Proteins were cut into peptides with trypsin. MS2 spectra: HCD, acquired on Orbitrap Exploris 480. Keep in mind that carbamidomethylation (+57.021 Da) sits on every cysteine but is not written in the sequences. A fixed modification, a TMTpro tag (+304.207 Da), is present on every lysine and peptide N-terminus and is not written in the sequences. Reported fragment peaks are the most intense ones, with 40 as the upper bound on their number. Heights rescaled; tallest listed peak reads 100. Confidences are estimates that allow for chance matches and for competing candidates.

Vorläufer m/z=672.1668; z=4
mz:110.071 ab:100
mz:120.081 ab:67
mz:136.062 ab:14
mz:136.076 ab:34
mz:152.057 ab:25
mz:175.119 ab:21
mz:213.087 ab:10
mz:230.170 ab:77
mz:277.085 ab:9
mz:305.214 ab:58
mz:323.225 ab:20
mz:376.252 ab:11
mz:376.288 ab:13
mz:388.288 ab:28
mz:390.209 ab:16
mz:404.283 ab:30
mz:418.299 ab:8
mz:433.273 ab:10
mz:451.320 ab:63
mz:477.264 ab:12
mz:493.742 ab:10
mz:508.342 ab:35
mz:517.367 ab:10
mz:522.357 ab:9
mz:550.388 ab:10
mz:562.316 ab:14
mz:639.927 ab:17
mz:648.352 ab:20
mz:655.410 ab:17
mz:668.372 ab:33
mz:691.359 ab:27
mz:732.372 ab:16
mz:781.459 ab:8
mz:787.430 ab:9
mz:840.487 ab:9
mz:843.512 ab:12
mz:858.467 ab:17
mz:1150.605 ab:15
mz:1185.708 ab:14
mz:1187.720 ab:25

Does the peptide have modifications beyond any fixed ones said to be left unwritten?
No, nothing to report.

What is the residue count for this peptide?
Its length is 13 residues.

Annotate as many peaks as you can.
451.320	y1+ +K
550.388	y2+ +V
1150.605	y7+
840.487	y9++ +PK
404.283	b1+ +V
517.367	b2+ +L
376.288	a1+
305.214	tag ion

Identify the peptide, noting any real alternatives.
VLGKPKPEEMNVK
Match confidence: secure

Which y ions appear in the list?
y1, y2, y7 and y9.